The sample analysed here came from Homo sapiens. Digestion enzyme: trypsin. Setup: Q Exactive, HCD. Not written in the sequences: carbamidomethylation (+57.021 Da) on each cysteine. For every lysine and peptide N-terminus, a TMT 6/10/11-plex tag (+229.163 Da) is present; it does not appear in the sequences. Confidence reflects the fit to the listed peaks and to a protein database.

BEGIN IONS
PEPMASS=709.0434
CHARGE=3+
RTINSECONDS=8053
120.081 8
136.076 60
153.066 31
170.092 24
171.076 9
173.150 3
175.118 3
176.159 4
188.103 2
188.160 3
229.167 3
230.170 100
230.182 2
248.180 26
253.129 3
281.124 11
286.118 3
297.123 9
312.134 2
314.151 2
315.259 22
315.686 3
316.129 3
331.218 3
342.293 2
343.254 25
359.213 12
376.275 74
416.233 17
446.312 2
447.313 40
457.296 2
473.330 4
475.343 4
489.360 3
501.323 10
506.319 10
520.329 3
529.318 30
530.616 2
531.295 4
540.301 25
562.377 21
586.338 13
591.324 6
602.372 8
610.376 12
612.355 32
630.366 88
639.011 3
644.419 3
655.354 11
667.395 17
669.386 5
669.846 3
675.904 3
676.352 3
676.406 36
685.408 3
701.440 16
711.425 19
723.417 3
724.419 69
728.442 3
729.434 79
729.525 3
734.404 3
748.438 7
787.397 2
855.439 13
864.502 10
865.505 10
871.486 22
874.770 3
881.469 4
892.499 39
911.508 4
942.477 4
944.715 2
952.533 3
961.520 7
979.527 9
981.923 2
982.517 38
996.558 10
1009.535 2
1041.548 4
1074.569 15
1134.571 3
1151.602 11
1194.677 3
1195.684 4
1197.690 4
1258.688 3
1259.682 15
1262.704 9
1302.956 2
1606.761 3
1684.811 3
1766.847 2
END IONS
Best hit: EGITVYSM[+15.9949]QFGGYAK
Estimated probability: 90%
Modifications: oxidation on M8 | Formula: C91[13C]8H151N19[15N]2O28S | Precursor mass error: +5.5 ppm | Intensity explained: 63% | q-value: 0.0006 | Protein: Heme-binding protein 1 (HEBP1, Q9NRV9) | Taxon: Homo sapiens | Neutral mass: 2124.108 Da | Stretches of unproven order: M8-Q9
Peaks accounted for: 120.081 imm. F | 136.076 imm. Y | 230.170 tag ion | 331.218 a1 | 359.213 b1 | 376.275 y1 | 416.233 b2 | 447.313 y2 | 501.323 a3 | 529.318 b3 | 602.372 a4 | 610.376 y3 | 612.355 b4-H2O | 630.366 b4 | 667.395 y4 | 701.440 a5 | 711.425 b5-H2O | 724.419 y5 | 729.434 b5 | 855.439 y13++ | 864.502 a6 | 865.505 a6 isotope | 871.486 y6 | 892.499 b6 | 961.520 b7-H2O | 979.527 b7 | 982.517 y7-NH3